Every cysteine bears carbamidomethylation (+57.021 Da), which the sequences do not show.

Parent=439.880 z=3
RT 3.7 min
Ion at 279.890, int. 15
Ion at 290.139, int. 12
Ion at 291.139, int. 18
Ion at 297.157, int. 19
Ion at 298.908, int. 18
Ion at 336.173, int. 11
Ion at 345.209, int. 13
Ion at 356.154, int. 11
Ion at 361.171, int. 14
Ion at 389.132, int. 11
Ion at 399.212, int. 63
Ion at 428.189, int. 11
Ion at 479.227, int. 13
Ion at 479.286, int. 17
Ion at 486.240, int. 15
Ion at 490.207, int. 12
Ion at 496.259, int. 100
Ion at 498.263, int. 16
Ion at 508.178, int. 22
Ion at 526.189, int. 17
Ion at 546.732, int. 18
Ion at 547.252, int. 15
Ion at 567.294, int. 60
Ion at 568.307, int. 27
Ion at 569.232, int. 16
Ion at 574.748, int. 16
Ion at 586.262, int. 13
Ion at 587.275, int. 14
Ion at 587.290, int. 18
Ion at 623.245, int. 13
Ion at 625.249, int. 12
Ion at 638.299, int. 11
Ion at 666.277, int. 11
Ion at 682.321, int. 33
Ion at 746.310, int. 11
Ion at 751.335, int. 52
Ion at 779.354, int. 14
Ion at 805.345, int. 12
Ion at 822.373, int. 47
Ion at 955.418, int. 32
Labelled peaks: 399.212 (y3 +SHR), 496.259 (y4 +P), 567.294 (y5 +A), 682.321 (y6 +D), 955.418 (y9 +TN[Deamidated]G), 751.335 (b7), 822.373 (b8 +A), 479.227 (y4-17), 361.171 (y7-18^2), 586.262 (y11-18^2), 345.209 (b3-18), 805.345 (b8-17), 389.132 (internal-TN[Deamidated]GD)
Interpretation: KPHTN[Deamidated]GDAPSHR
Confidence in the match: 75%
Could also be: none close
Measured neutral mass: 1316.618 Da

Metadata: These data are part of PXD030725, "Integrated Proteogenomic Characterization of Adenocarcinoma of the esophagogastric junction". The sample was obtained from Homo sapiens. Recorded for this sample: material: esophagogastric junction tissue. Digestion protease: trypsin. MS used: autoflex.